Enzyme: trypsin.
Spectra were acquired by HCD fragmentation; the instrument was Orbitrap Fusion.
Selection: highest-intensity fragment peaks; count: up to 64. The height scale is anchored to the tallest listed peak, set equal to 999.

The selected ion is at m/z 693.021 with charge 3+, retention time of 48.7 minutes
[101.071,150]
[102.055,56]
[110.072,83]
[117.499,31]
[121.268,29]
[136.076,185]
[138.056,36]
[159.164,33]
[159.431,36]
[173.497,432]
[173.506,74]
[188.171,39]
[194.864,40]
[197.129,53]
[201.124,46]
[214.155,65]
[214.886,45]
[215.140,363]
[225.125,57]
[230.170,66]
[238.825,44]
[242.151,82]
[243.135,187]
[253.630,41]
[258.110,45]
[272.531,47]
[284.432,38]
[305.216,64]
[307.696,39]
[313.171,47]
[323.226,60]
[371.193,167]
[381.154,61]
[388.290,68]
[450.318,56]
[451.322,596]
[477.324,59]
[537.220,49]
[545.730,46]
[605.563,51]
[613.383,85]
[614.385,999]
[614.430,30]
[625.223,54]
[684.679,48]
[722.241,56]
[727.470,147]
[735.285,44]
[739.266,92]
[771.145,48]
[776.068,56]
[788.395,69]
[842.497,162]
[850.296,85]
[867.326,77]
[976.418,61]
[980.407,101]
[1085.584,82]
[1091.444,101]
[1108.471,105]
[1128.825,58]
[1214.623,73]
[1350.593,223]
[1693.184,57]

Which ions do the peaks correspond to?
y1 at 451.322, y2 at 614.385, y2++ at 307.696, y3 at 727.470, y4 at 842.497, y6 at 1085.584, y7 at 1214.623, b2 at 243.135, b3 at 371.193, b11 at 1350.593, y10-H2O++ at 788.395, b2-H2O at 225.125, a2 at 215.140, QL-CO internal at 214.155, QL internal at 242.151, EQ internal at 258.110, NHE internal at 381.154, immonium Q at 101.071, immonium E at 102.055, immonium H at 110.072, immonium Y at 136.076, tag ion at 305.216

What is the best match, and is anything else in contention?
IEQLQNHENEDIYK(tmtpro)
Assignment confidence: 99%

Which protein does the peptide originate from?
Importin subunit alpha-3 (Kpna4, O35343), residues 462 to 475.

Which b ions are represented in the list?
b2, b3 and b11.

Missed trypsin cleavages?
None were missed.